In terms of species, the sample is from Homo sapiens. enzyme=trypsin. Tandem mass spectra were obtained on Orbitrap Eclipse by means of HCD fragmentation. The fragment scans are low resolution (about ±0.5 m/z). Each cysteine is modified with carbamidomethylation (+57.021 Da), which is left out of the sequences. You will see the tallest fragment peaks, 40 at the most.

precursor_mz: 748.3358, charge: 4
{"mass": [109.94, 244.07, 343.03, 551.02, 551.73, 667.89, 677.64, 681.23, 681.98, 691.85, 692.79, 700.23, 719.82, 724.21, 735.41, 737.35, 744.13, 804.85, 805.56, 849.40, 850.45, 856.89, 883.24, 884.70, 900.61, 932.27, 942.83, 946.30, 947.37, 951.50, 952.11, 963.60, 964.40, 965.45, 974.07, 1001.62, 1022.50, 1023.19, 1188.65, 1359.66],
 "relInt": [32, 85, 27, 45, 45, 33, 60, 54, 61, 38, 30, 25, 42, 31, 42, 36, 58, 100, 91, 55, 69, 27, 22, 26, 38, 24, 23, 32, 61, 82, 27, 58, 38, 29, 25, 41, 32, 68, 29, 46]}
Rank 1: TPEGRAS(+79.97)PAPGSGHPEGPGAHLDMNSLDR (high, 85%)
Calculated monoisotopic mass: 2989.3138 Da
Precursor error: +0.1 ppm
Cleavages seen: 7 of 28
From protein: Mitochondrial import receptor subunit TOM70 (TOMM70, O94826)
Protein positions: 85-113
Protein's organism: Homo sapiens
Measured neutral mass: 2989.314 Da
Stretches of unproven order: T1-A9, G11-S12, G13-A20, M24-R29
Annotation: imm. H 109.94 | b22-H3PO4(3+) or y20(3+) 681.98 | precursor-H3PO4(4+) 724.21 | y6 735.41 | precursor-H2O(4+) 744.13 | b16(2+) or y15(2+) 804.85 | b9-H3PO4 849.40 | y7 850.45 | b20(2+) 946.30 | b9 947.37 | y8 963.60 | y19(2+) 974.07 | y20(2+) 1022.50 | b12 1188.65 | b28-H3PO4(2+) 1359.66